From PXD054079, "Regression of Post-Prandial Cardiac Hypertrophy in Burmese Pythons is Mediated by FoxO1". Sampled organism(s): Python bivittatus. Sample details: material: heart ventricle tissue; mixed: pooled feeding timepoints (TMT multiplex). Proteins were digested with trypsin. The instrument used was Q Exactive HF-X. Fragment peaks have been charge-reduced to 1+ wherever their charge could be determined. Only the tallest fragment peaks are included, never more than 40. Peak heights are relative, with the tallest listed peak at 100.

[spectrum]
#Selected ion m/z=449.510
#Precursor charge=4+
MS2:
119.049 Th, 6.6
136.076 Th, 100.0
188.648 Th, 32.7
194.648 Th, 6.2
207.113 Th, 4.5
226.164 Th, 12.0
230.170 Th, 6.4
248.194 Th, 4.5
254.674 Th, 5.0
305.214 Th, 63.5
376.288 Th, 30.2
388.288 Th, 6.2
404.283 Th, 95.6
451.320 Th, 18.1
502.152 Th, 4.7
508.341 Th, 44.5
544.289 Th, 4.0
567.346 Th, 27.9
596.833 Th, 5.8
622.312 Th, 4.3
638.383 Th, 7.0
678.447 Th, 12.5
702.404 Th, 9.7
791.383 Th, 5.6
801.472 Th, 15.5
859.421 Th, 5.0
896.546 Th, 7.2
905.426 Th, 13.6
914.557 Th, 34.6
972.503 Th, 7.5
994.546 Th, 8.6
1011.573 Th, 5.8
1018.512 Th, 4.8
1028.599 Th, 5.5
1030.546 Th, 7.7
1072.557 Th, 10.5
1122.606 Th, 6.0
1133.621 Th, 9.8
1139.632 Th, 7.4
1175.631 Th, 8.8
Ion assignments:
136.076,immonium Y
226.164,y(1)++
254.674,y(2)++
305.214,whole tag
376.288,a(1)+
404.283,b(1)+
451.320,y(1)+
502.152,int. YAE[Cation:Al]N
508.341,y(2)+
567.346,b(2)+
638.383,b(3)+
678.447,y(4)+
791.383,b(4)+
905.426,b(5)+
1018.512,b(6)+
1139.632,y(8)-H2O+
Match: [TMTpro]-VYAENIVGIGK[TMTpro] and an aluminium ion in place of three protons (+23.958 Da), position not fixed by the fragments (90%)
Protein: Titin (TTN, A0A9F5I8Y1); Organism: Python bivittatus; Neutral mass: 1794.011 Da